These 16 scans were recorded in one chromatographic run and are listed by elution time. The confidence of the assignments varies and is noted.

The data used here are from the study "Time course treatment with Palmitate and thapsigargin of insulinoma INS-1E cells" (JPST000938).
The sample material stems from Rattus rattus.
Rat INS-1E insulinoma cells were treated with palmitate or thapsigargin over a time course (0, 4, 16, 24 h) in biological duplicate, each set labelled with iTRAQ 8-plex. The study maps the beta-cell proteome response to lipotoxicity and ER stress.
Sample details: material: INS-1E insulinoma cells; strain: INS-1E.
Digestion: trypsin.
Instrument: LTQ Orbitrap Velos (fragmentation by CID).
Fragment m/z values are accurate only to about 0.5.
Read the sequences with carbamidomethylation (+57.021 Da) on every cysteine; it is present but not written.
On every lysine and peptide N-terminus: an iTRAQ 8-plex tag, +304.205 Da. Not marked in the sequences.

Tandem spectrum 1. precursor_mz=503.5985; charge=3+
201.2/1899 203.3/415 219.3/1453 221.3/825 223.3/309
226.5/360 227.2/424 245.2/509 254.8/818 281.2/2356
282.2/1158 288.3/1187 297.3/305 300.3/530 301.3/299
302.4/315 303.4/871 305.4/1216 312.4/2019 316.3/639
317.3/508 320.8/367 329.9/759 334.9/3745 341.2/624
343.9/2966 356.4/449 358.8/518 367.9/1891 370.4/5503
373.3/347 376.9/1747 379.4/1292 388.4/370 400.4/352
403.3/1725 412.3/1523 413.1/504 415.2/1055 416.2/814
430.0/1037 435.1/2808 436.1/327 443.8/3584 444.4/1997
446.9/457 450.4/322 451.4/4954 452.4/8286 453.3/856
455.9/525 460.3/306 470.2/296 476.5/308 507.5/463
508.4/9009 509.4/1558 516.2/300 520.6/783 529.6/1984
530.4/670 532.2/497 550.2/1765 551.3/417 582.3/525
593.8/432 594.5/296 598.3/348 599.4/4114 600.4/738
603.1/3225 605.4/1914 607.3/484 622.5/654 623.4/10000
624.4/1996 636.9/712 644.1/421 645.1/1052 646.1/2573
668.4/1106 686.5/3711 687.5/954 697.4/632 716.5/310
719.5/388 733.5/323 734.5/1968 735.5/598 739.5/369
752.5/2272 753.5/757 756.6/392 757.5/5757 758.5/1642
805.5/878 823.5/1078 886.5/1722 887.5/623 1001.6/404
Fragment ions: 451.4 y1; 508.4 y2; 254.8 y2++; 623.4 y3; 312.4 y3++; 752.5 y4; 376.9 y4++; 823.5 y5; 412.3 y5++; 455.9 y6++; 529.6 y7++; 452.4 b1; 599.4 b2; 686.5 b3; 757.5 b4; 379.4 b4++; 886.5 b5; 443.8 b5++; 1001.6 b6; 605.4 y3-H2O; 734.5 y4-H2O; 367.9 y4-H2O++; 805.5 y5-H2O; 403.3 y5-H2O++; 668.4 b3-H2O; 739.5 b4-H2O; 370.4 b4-H2O++; 453.3 b1 M+1; 509.4 y2 M+1; 600.4 b2 M+1; 624.4 y3 M+1; 687.5 b3 M+1; 753.5 y4 M+1; 758.5 b4 M+1; 887.5 b5 M+1
First choice: M[Oxidation]FSAEN[Deamidated]GK, 0.99
PTMs: oxidation on M1 and deamidation on N6; Share of listed intensity explained: 62%; Backbone bonds with an ion: 7 of 7; Protein: Transaldolase (Taldo1, Q9EQS0)

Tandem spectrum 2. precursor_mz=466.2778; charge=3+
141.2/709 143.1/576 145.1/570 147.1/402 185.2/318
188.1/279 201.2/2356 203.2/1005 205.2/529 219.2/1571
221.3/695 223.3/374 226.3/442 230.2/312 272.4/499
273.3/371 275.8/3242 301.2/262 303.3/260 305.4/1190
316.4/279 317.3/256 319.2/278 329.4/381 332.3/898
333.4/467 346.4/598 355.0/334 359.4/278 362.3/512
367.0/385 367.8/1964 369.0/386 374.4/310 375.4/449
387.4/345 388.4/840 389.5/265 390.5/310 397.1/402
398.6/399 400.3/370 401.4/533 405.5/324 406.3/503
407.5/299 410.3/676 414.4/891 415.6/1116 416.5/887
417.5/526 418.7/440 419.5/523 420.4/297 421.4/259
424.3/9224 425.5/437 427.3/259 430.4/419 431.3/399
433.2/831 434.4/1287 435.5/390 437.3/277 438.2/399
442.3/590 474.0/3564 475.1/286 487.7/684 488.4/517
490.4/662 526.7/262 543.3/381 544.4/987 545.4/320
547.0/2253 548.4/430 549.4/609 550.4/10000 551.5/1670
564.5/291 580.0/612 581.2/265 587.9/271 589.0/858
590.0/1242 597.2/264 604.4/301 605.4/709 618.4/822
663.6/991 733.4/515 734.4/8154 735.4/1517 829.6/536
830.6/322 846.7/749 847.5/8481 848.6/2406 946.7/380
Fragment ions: 550.4 y2; 275.8 y2++; 663.6 y3; 332.3 y3++; 490.4 b2; 605.4 b3; 734.4 b4; 367.8 b4++; 847.5 b5; 424.3 b5++; 946.7 b6; 474.0 b6++; 433.2 y1-H2O; 434.4 y1-NH3; 415.6 b5-H2O++; 435.5 y1-NH3 M+1; 551.5 y2 M+1; 735.4 b4 M+1; 848.6 b5 M+1
First choice: NADELVK, 0.80

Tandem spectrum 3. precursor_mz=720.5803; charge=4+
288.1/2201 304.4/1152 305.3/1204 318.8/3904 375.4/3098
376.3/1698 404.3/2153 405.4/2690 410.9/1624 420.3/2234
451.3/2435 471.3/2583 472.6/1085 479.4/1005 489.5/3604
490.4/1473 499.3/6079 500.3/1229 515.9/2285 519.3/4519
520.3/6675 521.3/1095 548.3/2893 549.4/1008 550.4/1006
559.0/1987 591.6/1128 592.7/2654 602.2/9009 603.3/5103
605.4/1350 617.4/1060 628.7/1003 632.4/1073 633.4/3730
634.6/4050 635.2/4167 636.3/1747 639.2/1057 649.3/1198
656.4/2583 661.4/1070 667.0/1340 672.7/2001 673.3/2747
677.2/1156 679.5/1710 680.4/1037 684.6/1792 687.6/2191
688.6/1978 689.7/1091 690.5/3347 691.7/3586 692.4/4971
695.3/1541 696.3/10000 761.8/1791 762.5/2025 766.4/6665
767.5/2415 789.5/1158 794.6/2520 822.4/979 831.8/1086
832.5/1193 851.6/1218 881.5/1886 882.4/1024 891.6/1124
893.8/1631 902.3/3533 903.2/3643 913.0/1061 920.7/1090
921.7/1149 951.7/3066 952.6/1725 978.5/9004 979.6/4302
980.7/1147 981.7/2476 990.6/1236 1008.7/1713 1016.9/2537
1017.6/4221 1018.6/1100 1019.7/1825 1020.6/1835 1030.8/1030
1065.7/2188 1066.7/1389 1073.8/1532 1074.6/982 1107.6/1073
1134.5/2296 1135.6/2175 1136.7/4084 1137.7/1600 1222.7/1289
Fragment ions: 288.1 y2; 766.4 y6; 881.5 y7; 978.5 y8; 1107.6 y9; 1030.8 y16++; 499.3 b2; 318.8 b3++; 375.4 b4++; 410.9 b5++; 479.4 b6++; 822.4 b11++; 951.7 b13++; 1008.7 b15-H3PO4++; 471.3 a2; 696.3 precursor-H3PO4++++; 500.3 b2 M+1; 767.5 y6 M+1; 882.4 y7 M+1; 979.6 y8 M+1
First choice: GHHLAHYRAS[Phospho]EEEPDYGEELR, 0.75 or GHHLAHY[Phospho]RASEEEPDYGEELR, 0.10
These differ only in where the modification sits.
Protein: Secretogranin-1 (Chgb, O35314)

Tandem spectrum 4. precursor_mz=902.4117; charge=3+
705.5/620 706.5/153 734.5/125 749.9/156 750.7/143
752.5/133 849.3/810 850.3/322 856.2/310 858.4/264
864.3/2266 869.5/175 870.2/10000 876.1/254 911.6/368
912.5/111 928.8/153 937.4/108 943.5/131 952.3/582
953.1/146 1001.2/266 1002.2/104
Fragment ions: 1001.2 y16++; 849.3 y14++ or y6-H2O; 870.2 precursor-H3PO4+++
First choice: ERDHS[Phospho]PTPSVFNSDEERYR, 0.60

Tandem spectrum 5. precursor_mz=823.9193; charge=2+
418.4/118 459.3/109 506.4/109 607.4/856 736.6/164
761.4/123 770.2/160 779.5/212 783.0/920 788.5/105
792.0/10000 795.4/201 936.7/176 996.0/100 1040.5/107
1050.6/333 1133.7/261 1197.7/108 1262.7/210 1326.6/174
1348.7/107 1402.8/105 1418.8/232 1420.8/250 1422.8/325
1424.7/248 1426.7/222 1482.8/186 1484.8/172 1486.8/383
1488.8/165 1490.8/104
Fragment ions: 506.4 y4; 607.4 y5; 1050.6 y9; 1040.5 b6
First choice: EM[Dioxidation]NLSETAFIR, 0.40

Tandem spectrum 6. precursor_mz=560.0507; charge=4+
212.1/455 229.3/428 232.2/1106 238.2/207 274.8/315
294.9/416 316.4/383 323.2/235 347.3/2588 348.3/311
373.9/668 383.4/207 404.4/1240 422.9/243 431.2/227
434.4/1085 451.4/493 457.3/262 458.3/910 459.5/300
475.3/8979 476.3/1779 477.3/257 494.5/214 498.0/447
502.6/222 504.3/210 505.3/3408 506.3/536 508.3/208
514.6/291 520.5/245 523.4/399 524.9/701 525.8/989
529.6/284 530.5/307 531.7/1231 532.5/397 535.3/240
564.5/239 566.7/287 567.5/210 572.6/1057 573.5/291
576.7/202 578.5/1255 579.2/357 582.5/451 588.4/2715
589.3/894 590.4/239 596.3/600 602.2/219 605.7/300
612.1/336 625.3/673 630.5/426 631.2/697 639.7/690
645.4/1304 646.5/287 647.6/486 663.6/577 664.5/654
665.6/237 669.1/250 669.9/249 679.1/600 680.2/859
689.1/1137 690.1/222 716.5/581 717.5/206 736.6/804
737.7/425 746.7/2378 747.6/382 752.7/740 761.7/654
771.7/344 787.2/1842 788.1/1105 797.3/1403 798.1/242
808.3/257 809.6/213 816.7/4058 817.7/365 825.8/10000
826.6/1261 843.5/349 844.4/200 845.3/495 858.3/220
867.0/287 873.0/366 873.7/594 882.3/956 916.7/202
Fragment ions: 232.2 y2; 347.3 y3; 475.3 y4; 588.4 y5; 645.4 y6; 578.5 y16+++; 434.4 b1; 505.3 b2; 716.5 b4; 689.1 b10++; 746.7 b11++; 797.3 b12++; 825.8 b13++; 882.3 b14++; 458.3 y4-NH3; 843.5 y8-H2O; 680.2 b10-H2O++; 816.7 b13-H2O++; 459.5 y4-NH3 M+1; 476.3 y4 M+1; 506.3 b2 M+1; 589.3 y5 M+1; 646.5 y6 M+1; 717.5 b4 M+1; 844.4 y8-H2O M+1
First choice: EAPNPIHLTVDTGLQN[Deamidated]GR, 0.98
PTMs: deamidation on N16; Share of listed intensity explained: 59%; Backbone bonds with an ion: 10 of 17

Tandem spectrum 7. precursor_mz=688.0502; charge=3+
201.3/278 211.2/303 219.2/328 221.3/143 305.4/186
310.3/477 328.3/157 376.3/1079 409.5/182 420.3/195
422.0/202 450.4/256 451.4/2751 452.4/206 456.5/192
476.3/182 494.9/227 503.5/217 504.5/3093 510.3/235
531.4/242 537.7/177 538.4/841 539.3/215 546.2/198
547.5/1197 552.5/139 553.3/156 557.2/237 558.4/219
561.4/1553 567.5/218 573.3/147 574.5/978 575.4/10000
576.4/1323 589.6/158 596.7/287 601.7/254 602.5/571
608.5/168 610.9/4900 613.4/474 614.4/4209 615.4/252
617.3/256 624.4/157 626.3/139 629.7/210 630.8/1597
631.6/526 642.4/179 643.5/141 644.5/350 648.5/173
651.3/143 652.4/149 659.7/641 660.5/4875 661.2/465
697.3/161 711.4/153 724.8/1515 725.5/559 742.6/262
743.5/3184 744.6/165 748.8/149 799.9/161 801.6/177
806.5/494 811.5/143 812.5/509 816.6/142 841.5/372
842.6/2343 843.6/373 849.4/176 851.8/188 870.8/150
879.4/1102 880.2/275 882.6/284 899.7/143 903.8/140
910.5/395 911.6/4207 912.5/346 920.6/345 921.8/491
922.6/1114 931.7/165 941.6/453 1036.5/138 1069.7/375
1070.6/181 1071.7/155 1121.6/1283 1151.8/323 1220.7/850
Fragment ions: 451.4 y1; 614.4 y2; 743.5 y3; 842.6 y4; 422.0 y4++; 941.6 y5; 1151.8 y7; 812.5 b5; 911.6 b6; 504.5 b7++; 1121.6 b8; 561.4 b8++; 1220.7 b9; 610.9 b9++; 660.5 b10++; 724.8 b11++; 806.5 b12++; 725.5 y3-H2O; 452.4 y1 M+1; 615.4 y2 M+1; 744.6 y3 M+1; 843.6 y4 M+1; 912.5 b6 M+1
First choice: SM[Oxidation]SADVPLVVEYK, 0.99
PTMs: oxidation on M2; Share of listed intensity explained: 52%; Backbone bonds with an ion: 8 of 12; Protein: Proliferating cell nuclear antigen (Pcna, P04961)

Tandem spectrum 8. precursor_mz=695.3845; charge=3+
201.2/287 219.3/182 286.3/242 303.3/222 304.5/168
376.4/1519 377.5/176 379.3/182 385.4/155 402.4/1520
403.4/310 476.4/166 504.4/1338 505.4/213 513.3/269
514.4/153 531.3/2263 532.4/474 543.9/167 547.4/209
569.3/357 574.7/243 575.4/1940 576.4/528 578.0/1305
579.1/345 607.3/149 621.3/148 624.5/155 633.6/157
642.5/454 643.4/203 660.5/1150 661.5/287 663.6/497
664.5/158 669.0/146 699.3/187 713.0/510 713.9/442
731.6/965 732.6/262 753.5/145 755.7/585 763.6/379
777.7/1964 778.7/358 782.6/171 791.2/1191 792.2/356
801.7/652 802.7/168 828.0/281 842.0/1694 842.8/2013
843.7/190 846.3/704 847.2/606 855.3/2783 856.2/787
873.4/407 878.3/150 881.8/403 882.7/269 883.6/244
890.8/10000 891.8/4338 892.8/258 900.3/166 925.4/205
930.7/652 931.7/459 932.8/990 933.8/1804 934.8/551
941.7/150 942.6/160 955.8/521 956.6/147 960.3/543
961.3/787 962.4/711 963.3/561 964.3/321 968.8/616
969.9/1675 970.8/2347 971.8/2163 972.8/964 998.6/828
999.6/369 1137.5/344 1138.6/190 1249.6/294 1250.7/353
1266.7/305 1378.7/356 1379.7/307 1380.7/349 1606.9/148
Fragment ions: 303.3 y2; 402.4 y3; 531.3 y4; 660.5 y5; 731.6 y6; 998.6 y9; 578.0 y10++; 755.7 y13++; 791.2 y14++; 855.3 y15++; 376.4 b1; 575.4 b3; 801.7 b5; 930.7 b6; 713.0 b11++; 777.7 b12++; 842.0 b13++; 955.8 b15++; 286.3 y2-NH3; 513.3 y4-H2O; 547.4 a3; 504.4 b2 or y13+++; 377.5 b1 M+1; 403.4 y3 M+1; 532.4 y4 M+1; 576.4 b3 M+1; 661.5 y5 M+1; 732.6 y6 M+1; 802.7 b5 M+1; 931.7 b6 M+1; 999.6 y9 M+1
First choice: AQALLERD[Dehydrated]GLAEEVQR, 0.85
PTMs: dehydration on D8; Share of listed intensity explained: 38%; Backbone bonds with an ion: 12 of 15; Protein: Alpha-internexin (Ina, P23565)

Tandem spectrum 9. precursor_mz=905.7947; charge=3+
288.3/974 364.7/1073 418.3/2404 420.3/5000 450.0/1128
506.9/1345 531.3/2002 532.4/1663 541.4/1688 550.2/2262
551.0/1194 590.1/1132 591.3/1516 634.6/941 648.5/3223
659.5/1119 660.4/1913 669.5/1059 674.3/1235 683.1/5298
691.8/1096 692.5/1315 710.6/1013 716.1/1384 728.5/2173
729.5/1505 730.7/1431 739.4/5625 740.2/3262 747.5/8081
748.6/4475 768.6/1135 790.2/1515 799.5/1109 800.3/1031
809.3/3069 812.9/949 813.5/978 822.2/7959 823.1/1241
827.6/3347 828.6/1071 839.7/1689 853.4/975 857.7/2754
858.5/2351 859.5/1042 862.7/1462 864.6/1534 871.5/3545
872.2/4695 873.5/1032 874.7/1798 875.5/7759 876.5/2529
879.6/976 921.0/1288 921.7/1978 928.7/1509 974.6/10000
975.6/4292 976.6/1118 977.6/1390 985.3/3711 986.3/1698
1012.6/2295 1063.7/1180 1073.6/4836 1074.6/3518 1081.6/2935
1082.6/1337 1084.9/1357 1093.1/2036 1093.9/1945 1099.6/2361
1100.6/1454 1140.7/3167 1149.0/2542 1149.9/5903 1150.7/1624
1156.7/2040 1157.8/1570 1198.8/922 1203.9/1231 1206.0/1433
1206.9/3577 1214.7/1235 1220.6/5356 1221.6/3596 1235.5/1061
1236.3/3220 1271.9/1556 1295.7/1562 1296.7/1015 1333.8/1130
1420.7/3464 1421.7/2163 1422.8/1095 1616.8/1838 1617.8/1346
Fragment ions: 418.3 y4; 531.3 y5; 660.4 y6; 747.5 y7; 875.5 y8; 974.6 y9; 1073.6 y10; 1220.6 y11; 1333.8 y12; 1420.7 y13; 1616.8 y15; 809.3 y15++; 420.3 b1; 591.3 b3; 728.5 b4; 364.7 b4++; 827.6 b5; 450.0 b6++; 1012.6 b7; 506.9 b7++; 1099.6 b8; 1295.7 b10; 648.5 b10++; 691.8 b11++; 822.2 b13++; 871.5 b14++; 921.0 b15++; 985.3 b16++; 1093.1 b18++; 1149.9 b19++; 1081.6 b8-H2O; 683.1 b11-H2O++; 862.7 b14-H2O++; 1140.7 b19-H2O++; 799.5 a5; 828.6 b5 M+1; 876.5 y8 M+1; 975.6 y9 M+1; 1074.6 y10 M+1; 1100.6 b8 M+1; 1221.6 y11 M+1; 1296.7 b10 M+1; 1421.7 y13 M+1; 1617.8 y15 M+1
First choice: N[Deamidated]GNHVANSPVSIM[Oxidation]VVQSEIGDAR, 0.90 or NGN[Deamidated]HVANSPVSIM[Oxidation]VVQSEIGDAR, 0.10
These differ only in where the modification sits.
PTMs: deamidation on N1 and oxidation on M13; Share of listed intensity explained: 59%; Backbone bonds with an ion: 17 of 22; Protein: Filamin B (Flnb, A0A0G2JXT8)

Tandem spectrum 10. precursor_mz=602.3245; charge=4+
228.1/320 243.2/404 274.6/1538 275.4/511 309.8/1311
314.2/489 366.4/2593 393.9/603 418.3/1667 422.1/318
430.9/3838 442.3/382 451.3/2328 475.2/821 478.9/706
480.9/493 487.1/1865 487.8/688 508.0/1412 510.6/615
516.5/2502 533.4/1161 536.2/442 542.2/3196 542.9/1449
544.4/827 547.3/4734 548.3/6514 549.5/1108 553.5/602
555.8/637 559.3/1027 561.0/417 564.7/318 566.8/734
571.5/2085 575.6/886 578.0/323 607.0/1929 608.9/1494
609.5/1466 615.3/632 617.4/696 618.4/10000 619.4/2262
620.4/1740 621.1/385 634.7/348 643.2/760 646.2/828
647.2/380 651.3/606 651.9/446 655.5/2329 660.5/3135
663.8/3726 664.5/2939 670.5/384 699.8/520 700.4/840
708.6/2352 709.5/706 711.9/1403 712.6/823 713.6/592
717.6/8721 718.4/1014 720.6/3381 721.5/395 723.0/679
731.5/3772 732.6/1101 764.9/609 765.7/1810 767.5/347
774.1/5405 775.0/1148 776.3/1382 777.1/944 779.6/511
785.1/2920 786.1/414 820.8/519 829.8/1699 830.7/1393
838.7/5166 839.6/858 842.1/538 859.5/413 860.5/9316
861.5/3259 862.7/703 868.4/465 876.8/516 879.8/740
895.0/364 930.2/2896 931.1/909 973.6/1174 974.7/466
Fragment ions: no ion series assigned
First choice: no reliable match

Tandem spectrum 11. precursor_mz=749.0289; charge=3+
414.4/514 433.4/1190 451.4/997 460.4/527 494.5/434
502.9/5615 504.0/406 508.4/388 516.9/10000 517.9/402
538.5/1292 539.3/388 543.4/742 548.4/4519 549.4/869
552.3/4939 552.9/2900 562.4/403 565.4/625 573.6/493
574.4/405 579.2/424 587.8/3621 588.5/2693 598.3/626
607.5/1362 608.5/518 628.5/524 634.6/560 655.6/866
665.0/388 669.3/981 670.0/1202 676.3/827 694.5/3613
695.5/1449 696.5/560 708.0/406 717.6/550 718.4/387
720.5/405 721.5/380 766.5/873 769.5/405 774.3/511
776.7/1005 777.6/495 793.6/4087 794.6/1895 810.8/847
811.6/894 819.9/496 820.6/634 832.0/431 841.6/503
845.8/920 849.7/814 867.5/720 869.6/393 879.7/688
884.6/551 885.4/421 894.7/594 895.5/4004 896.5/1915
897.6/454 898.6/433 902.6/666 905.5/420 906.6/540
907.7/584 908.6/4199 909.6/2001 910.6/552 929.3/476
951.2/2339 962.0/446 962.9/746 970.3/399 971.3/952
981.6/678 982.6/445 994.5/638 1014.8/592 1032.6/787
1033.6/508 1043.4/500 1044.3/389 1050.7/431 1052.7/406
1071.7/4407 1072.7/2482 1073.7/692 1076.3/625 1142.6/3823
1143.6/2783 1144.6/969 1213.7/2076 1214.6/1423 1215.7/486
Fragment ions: 460.4 y4; 607.5 y5; 694.5 y6; 793.6 y7; 908.6 y8; 1071.7 y9; 1142.6 y10; 1213.7 y11; 676.3 y12++; 849.7 y14++; 433.4 b1; 548.4 b2; 766.5 b3; 895.5 b4; 1032.6 b5; 516.9 b5++; 552.3 b6++; 587.8 b7++; 669.3 b8++; 776.7 b10++; 549.4 b2 M+1; 608.5 y5 M+1; 695.5 y6 M+1; 794.6 y7 M+1; 896.5 b4 M+1; 909.6 y8 M+1; 1033.6 b5 M+1; 1072.7 y9 M+1; 1143.6 y10 M+1; 1214.6 y11 M+1
First choice: QDW[Dioxidation]EHAAYDVSFATIR, 0.90
PTMs: dioxidation on W3; Share of listed intensity explained: 59%; Backbone bonds with an ion: 12 of 15

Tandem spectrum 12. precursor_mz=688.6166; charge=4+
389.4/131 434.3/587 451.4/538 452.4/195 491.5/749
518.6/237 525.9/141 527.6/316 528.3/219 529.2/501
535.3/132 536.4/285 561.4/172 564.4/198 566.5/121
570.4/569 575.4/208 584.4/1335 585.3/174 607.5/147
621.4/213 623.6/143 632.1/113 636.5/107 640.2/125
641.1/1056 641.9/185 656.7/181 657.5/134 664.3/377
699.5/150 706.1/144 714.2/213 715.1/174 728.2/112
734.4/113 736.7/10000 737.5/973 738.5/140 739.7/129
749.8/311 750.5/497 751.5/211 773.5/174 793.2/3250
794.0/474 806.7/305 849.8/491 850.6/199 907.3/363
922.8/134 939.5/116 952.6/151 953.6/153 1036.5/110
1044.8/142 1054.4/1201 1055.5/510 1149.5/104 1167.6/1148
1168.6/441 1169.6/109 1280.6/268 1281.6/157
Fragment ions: 536.4 y4; 736.7 y9++; 793.2 y10++; 907.3 y12++; 434.3 b1; 664.3 b3; 1054.4 b6; 1167.6 b7; 584.4 b7++; 1280.6 b8; 641.1 b8++; 1055.5 b6 M+1; 1168.6 b7 M+1; 1281.6 b8 M+1
First choice: ETEGW[Dioxidation]DILPENKYFLTR, 0.85
PTMs: dioxidation on W5; Share of listed intensity explained: 64%; Backbone bonds with an ion: 7 of 16; Protein: Aspartyl aminopeptidase (Dnpep, A6JW17)

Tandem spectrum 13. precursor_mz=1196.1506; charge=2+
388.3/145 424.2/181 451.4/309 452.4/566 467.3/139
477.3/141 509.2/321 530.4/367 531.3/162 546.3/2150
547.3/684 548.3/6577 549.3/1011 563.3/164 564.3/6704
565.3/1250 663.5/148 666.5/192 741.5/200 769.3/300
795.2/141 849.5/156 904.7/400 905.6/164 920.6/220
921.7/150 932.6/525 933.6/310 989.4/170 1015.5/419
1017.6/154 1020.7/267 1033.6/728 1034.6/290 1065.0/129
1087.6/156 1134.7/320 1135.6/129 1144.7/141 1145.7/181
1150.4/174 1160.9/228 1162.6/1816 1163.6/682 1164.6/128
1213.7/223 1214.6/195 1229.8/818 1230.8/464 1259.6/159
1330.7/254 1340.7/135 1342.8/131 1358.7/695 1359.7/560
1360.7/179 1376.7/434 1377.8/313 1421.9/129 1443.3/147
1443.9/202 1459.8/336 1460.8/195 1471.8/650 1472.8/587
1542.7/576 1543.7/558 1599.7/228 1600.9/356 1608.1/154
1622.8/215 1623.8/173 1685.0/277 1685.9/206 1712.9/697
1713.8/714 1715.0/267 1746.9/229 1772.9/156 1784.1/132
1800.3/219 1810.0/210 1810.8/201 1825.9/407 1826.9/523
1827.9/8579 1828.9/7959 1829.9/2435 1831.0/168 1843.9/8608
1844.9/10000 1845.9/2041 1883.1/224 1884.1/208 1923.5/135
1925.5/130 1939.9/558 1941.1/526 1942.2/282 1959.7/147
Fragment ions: 451.4 y1; 564.3 y2; 849.5 y5; 920.6 y6; 1229.8 y9; 1459.8 y11; 1622.8 y12; 1939.9 y15; 509.2 b2; 769.3 b4; 932.6 b5; 1162.6 b7; 1259.6 b8; 1471.8 b10; 1542.7 b11; 1599.7 b12; 1712.9 b13; 1827.9 b14; 546.3 y2-H2O; 1015.5 b6-H2O; 1810.0 b14-H2O; 741.5 a4; 1134.7 a7; 1330.7 a9; 1685.0 a13; 565.3 y2 M+1; 921.7 y6 M+1; 933.6 b5 M+1; 1163.6 b7 M+1; 1230.8 y9 M+1; 1460.8 y11 M+1; 1472.8 b10 M+1; 1543.7 b11 M+1; 1623.8 y12 M+1; 1713.8 b13 M+1; 1810.8 b14-H2O M+1; 1828.9 b14 M+1
First choice: FGPYYTEPVIAGLDP[Oxidation]K, 0.70

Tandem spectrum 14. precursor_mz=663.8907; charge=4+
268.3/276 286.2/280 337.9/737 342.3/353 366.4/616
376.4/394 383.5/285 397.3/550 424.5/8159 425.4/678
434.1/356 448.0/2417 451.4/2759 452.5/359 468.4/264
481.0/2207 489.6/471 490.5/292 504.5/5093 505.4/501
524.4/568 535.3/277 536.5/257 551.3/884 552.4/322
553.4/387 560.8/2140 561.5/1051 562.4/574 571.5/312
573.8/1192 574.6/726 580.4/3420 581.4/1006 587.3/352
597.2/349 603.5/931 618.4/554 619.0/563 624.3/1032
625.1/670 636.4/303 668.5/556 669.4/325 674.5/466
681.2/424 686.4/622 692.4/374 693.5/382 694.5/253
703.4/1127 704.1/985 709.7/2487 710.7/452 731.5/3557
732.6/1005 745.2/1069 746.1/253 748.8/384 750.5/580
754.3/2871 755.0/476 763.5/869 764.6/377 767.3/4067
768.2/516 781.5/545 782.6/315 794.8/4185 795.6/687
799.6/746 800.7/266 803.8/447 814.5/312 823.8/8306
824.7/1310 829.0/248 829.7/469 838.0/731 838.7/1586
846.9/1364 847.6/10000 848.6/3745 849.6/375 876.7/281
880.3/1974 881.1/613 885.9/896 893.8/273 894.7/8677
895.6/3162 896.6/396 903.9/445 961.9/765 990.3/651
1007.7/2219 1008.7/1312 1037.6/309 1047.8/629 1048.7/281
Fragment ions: 451.4 y1; 580.4 y2; 693.5 y3; 750.5 y4; 847.6 y5; 424.5 y5++; 481.0 y6++; 1047.8 y7; 709.7 y11++; 767.3 y12++; 823.8 y13++; 880.3 y14++; 376.4 b1; 603.5 b3; 674.5 b4; 731.5 b5; 448.0 b6++; 1007.7 b7; 504.5 b7++; 703.4 b11++; 754.3 b12++; 846.9 b14++; 745.2 b12-H2O++; 794.8 b13-H2O++; 894.7 b6 or b15-H2O++; 452.5 y1 M+1; 581.4 y2 M+1; 848.6 y5 M+1; 1008.7 b7 M+1; 1048.7 y7 M+1
First choice: ALNAGYILN[Deamidated]GLTVSIPGLEK, 0.95
PTMs: deamidation on N9; Share of listed intensity explained: 67%; Backbone bonds with an ion: 17 of 19; Protein: Coatomer subunit gamma-1 (Copg1, Q4AEF8)

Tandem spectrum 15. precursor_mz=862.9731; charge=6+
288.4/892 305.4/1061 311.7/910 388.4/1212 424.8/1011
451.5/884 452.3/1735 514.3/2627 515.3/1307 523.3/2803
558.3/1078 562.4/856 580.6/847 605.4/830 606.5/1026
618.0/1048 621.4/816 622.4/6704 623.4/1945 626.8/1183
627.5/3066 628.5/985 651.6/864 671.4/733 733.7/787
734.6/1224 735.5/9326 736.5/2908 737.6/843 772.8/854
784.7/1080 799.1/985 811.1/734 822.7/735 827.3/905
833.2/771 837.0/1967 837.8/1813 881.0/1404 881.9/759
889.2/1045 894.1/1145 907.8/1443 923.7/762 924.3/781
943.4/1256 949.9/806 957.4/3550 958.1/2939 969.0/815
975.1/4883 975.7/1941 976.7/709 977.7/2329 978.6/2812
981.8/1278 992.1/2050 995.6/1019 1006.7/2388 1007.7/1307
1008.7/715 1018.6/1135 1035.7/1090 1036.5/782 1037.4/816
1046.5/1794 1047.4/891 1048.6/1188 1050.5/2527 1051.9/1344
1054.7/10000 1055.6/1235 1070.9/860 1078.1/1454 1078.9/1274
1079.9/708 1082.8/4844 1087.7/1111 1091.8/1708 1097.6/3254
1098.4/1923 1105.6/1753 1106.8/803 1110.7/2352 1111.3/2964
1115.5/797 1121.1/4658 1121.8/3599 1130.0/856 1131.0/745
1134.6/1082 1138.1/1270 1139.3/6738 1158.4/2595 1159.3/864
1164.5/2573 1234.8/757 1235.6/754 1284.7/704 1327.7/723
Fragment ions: 451.5 y1; 1091.8 y7; 811.1 y9++; 1046.5 b6; 1234.8 b8; 618.0 b8++; 1054.7 b24+++; 514.3 b2-H2O; 671.4 b3-NH3; 1115.5 b7-H2O; 1047.4 b6 M+1
First choice: VQRPCTSTPMIDSFVRLMNEFTNMPVPPKPRQALGDK via the M+2 peak, 0.50 or VQRPCTSTPMIDSFVRLMN[Deamidated]EFTNMPVPPKPRQALGDK via the M+1 peak, 0.05
A deamidated peptide is hard to tell from a heavier isotope of the unmodified one.

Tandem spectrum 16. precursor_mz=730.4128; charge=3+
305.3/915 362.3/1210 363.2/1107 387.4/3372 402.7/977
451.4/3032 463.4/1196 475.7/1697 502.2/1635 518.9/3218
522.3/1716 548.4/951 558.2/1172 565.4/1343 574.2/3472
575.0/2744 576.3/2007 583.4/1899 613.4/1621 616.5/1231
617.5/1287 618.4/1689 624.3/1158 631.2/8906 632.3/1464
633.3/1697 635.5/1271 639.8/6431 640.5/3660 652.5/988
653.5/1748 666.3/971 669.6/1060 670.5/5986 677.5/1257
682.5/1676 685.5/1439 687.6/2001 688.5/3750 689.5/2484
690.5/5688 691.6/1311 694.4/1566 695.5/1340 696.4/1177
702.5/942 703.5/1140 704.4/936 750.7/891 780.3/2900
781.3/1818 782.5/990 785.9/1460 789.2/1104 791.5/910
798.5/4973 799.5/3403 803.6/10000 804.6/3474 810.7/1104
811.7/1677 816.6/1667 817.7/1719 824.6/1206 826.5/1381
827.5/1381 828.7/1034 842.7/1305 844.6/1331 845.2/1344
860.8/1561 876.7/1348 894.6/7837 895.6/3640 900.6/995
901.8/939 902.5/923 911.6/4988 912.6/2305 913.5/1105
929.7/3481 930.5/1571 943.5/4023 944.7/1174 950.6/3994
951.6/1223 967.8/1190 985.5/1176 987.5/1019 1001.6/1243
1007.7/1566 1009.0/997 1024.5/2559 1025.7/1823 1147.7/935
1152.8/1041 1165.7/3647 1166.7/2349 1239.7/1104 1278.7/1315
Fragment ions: no ion series assigned
First choice: no peptide assigned